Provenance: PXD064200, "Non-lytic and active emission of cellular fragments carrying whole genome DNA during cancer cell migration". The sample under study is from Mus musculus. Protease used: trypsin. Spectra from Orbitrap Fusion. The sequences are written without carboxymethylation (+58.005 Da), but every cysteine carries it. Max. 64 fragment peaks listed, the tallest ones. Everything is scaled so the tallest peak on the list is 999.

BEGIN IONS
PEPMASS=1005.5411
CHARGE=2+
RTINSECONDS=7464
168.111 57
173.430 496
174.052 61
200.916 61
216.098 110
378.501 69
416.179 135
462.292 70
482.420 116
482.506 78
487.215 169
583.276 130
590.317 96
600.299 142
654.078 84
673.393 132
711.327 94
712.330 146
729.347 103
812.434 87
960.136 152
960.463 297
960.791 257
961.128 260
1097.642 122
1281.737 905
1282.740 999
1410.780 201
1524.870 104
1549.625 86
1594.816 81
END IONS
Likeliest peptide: NTAEALEPSPTLILQDVAK (very likely)
PTMs: none; Elemental formula: C88H148N22O31; Theoretical neutral mass: 2009.0681 Da; Precursor mass error: -0.2 ppm; Backbone bonds with an ion: 7 of 18; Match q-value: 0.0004; Neutral mass: 2009.068 Da; Residues whose order the peaks leave open: N1-T2, A3-E4, P8-S9, P10-I13, L14-K19
Peak annotations: y12 isotope 1282.74, y12 1281.74, y13 1410.78, b5 487.22, b6 600.30, b4 416.18, y6 673.39, b6-NH3 583.28, y10 1097.64, b2 216.10, b7 729.35, b7-H2O 711.33